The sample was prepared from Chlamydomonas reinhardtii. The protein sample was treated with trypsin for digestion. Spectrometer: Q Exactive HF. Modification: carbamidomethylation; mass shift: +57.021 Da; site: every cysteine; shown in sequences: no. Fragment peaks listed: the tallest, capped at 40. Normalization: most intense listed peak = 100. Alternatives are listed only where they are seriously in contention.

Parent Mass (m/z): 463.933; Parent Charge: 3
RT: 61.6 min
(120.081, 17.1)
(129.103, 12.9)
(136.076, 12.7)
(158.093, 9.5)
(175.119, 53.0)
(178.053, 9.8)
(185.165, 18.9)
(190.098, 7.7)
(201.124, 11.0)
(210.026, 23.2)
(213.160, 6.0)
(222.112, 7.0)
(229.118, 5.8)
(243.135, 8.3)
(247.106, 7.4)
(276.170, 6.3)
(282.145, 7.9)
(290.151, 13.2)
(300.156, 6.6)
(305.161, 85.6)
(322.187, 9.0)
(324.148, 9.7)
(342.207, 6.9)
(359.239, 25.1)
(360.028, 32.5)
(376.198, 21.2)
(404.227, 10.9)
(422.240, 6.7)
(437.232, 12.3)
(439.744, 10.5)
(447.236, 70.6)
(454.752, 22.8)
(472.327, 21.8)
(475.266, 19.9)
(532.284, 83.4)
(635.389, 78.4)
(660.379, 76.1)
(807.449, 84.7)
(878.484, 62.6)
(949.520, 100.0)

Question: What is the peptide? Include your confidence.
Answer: VLEVAAFKATANR [0.99]

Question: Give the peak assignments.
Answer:
120.08 imm(F)
158.09 y1-NH3
175.12 y1
185.17 a2
201.12 internal-EV-CO
213.16 b2
229.12 internal-EV
243.14 internal-LE
276.17 internal-FK
282.15 internal-EVA-H2O
290.15 internal-AAF
300.16 internal-EVA
342.21 b3
404.23 y7++
439.74 y8++
475.27 y9++
532.28 y5
660.38 y6
807.45 y7
878.48 y8
949.52 y9